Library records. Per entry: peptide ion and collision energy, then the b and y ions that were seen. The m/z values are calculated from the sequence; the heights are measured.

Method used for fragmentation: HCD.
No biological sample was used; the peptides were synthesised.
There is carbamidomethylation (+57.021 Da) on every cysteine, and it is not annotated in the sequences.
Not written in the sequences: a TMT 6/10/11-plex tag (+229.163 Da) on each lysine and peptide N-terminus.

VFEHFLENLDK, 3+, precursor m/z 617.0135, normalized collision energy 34
329.239	2	b1+
371.708	100	b4++
376.276	22	y1+
445.242	34	b5++
476.307	2	b2+
491.303	16	y2+
501.784	8	b6++
566.305	9	b7++
604.387	6	y3+
605.350	13	b3+
623.327	6	b8++
679.869	1	b9++
718.430	8	y4+
742.409	10	b4+
847.472	8	y5+
889.477	2	b5+
960.556	4	y6+

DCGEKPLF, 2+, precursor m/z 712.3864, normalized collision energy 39
166.086	5	y1+
279.170	9	y2+
345.197	100	b1+
376.223	16	y3+
505.228	22	b2+
524.779	65	b5++
562.249	18	b3+
573.305	17	b6++
629.847	18	b7++
691.292	63	b4+
733.481	19	y4+
919.545	4	y6+
1048.550	3	b5+
1079.576	10	y7+

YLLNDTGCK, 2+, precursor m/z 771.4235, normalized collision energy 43
376.276	22	y1+
393.234	100	b1+
506.318	52	b2+
536.306	8	y2+
593.328	22	y3+
619.402	19	b3+
694.376	34	y4+
733.445	10	b4+
809.402	10	y5+
848.472	22	b5+
923.445	11	y6+
949.519	4	b6+
1036.529	9	y7+
1149.614	6	y8+
1166.571	2	b8+

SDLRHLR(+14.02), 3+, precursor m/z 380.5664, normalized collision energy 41
189.135	67	y1+
220.142	20	y3++
298.193	4	y4++
302.219	32	y2+
317.202	28	b1+
351.211	9	b4++
354.735	36	y5++
412.248	1	y6++
432.229	100	b2+
439.278	38	y3+
545.313	8	b3+
701.414	2	b4+